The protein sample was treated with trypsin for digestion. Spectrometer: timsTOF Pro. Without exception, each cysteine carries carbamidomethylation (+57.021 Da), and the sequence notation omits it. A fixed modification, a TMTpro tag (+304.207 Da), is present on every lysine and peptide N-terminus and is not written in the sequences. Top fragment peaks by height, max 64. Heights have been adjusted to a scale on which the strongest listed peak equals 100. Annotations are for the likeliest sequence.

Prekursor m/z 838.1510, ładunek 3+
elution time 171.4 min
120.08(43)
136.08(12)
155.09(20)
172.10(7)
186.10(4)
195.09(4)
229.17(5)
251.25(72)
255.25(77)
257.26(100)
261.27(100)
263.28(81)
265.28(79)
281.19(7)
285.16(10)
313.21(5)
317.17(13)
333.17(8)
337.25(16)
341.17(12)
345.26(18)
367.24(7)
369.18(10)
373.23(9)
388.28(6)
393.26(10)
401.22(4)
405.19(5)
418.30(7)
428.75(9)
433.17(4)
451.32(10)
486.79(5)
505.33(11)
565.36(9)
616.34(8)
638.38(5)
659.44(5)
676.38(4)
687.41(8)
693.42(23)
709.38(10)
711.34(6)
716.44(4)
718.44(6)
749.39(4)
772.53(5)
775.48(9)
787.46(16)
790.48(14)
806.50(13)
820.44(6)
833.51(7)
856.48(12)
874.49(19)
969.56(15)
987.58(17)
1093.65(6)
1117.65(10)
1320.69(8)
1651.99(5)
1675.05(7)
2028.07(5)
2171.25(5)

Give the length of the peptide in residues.
It has 18 residues.

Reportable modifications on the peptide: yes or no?
No, nothing to report.

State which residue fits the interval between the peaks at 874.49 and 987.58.
The spacing of 113.09 matches leucine or isoleucine (L/I), whose residue mass is 113.08.

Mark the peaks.
y1 +K at 451.32, y2 +N at 565.36, y3 +Q at 693.42, y4 +I at 806.50, y7 +SSL at 1093.65, b1 +I at 418.30, b2 +S at 505.33, b5 +PNA at 787.46, b6 +S at 874.49, b7 +L at 987.58, b10 +FDA at 1320.69, b6-H2O at 856.48, b7-H2O at 969.56, immonium F at 120.08

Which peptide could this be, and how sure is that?
* ISPNASLFDAVSSLIQNK | 99%

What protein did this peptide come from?
5'-AMP-activated protein kinase subunit gamma-1 (Prkag1, G3I6J0), residues 131 to 148.